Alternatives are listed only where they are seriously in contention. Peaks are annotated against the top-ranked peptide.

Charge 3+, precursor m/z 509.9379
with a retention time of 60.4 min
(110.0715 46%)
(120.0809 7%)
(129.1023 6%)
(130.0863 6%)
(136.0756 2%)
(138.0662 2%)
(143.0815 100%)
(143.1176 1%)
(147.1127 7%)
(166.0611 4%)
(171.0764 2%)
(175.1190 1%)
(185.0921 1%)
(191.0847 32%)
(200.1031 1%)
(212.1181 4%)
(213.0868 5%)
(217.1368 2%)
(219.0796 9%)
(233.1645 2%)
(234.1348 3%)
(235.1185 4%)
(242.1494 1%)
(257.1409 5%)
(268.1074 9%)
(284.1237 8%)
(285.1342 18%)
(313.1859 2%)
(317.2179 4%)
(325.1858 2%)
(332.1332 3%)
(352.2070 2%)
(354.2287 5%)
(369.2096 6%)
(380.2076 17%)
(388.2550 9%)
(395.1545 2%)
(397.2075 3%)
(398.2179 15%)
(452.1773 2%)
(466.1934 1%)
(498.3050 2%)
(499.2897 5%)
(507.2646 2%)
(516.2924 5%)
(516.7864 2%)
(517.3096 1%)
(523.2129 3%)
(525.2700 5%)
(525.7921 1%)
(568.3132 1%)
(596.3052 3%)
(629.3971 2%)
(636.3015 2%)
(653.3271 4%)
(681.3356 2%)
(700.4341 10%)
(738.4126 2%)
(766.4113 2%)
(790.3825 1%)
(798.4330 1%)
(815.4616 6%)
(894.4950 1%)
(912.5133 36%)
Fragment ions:
m/z 110.0715: Imm-H
m/z 120.0809: Imm-F
m/z 129.1023: y1-H2O
m/z 130.0863: y1-NH3
m/z 147.1127: y1
m/z 185.0921: PD-CO internal
m/z 191.0847: a2
m/z 200.1031: QA internal
m/z 213.0868: PD internal
m/z 219.0796: b2
m/z 235.1185: HP internal
m/z 242.1494: IQ internal
m/z 257.1409: FH-CO internal
m/z 284.1237: PDA internal
m/z 285.1342: FH internal
m/z 313.1859: AIQ internal
m/z 317.2179: y3
m/z 388.2550: y4
m/z 397.2075: PDAI internal
m/z 398.2179: LFH internal
m/z 499.2897: y5-NH3
m/z 525.2700: PDAIQ internal
m/z 596.3052: PDAIQA internal
m/z 629.3971: y6
m/z 700.4341: y7
m/z 798.4330: y8-NH3
m/z 815.4616: y8
m/z 894.4950: y9-H2O
m/z 912.5133: y9
Suggested sequence: SMLFHPDAIQAGIK - 0.99
PTMs: none | Formula: C69H110N18O19S | Theoretical neutral mass: 1526.7915 Da | Bond coverage: 8 of 13 | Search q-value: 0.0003 | Precursor neutral mass: 1526.792 Da | Residues whose order the peaks leave open: S1-M2, L3-H5, I9-Q10, G12-I13

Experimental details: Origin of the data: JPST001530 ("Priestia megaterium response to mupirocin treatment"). Organism of origin: Priestia megaterium NBRC 15308 = ATCC 14581. The study examines the expression of two isoleucyl-tRNA synthetase genes (ileS1, constitutive; ileS2, stress-induced and conferring mupirocin resistance) in Priestia megaterium. Cells were grown under control conditions and with mupirocin, and their proteomes were analysed. Sample conditions: strain: NBRC 15308 (ATCC 14581). Proteolysis: trypsin. Source instrument: Q Exactive.